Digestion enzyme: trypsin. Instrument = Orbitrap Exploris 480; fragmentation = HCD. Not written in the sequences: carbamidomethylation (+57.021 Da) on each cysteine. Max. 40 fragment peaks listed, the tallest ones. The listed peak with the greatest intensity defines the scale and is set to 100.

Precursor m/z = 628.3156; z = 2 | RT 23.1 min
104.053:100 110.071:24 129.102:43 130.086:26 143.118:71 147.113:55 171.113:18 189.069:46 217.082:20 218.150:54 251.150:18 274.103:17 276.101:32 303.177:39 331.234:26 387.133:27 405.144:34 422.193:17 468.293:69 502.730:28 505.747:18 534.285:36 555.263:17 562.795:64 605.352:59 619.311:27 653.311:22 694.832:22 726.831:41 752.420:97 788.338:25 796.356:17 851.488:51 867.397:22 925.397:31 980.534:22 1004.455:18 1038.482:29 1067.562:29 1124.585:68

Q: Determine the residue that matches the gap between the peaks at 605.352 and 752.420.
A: A difference of 147.068 is observed; it matches phenylalanine (F), residue mass 147.068.

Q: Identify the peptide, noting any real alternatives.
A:
1. MGSEVFHHLAK	99%

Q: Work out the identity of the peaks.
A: 147.113 y(1)+, 218.150 y(2)+, 331.234 y(3)+, 468.293 y(4)+, 605.352 y(5)+, 303.177 y(5)++, 752.420 y(6)+, 851.488 y(7)+, 980.534 y(8)+, 1067.562 y(9)+, 534.285 y(9)++, 1124.585 y(10)+, 562.795 y(10)++, 189.069 b(2)+, 276.101 b(3)+, 405.144 b(4)+, 788.338 b(7)+, 925.397 b(8)+, 1038.482 b(9)+, 555.263 b(10)++, 129.102 y(1)-H2O+, 130.086 y(1)-NH3+, 387.133 b(4)-H2O+, 619.311 parent-H2O++, 217.082 int SE, 251.150 int HL, 274.103 int GSE, 422.193 int FHH, 104.053 immonium M, 110.071 immonium H

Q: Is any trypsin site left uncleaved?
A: No missed cleavages.

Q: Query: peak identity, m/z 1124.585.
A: That peak, m/z 1124.585, is y(10)+: the last 10 residues (GSEVFHHLAK), charge 1+.

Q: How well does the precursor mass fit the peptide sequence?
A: A theoretical m/z of 628.3162 puts the error at -1.0 ppm.